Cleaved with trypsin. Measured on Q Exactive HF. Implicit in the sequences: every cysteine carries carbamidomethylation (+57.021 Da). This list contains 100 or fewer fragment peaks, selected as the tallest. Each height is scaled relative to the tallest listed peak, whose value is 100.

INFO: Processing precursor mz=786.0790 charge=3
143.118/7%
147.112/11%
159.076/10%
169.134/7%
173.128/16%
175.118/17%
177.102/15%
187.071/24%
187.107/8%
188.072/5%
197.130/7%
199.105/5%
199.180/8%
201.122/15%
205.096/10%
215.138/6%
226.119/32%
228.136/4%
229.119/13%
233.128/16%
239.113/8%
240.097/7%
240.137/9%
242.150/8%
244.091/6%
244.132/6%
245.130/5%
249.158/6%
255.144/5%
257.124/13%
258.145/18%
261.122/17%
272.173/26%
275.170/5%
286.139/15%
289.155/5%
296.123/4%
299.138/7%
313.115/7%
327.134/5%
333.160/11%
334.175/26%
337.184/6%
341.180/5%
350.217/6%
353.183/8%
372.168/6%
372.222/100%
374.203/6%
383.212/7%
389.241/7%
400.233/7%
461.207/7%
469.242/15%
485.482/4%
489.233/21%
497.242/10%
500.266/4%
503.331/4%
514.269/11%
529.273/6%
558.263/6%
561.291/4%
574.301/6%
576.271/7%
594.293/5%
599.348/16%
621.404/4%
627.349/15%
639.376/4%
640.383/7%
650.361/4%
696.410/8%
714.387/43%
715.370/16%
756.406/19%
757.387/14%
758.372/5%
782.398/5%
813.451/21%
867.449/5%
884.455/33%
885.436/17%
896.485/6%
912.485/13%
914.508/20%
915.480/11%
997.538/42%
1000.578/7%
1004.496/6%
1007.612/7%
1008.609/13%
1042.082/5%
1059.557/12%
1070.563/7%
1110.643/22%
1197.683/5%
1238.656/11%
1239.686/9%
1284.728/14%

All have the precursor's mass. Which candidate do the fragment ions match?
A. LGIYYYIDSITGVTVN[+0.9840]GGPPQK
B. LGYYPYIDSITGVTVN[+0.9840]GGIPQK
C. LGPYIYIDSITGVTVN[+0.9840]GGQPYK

Candidate B, LGYYPYIDSITGVTVN[+0.9840]GGIPQK. Matching the b and y ions to the spectrum gives 4 for A, 12 for B and 1 for C.

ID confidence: near certain, 99%
Fragment matches:
147.11 → y1
275.17 → y2
372.22 → y3
599.35 → y6
714.39 → y7
813.45 → y8
914.51 → y9
1070.56 → y11
1284.73 → y13
334.18 → b3
497.24 → b4
594.29 → b5
258.15 → y2-NH3
896.49 → y9-H2O
576.27 → b5-H2O
143.12 → a2
469.24 → a4
228.14 → internal GGI
489.23 → internal PYID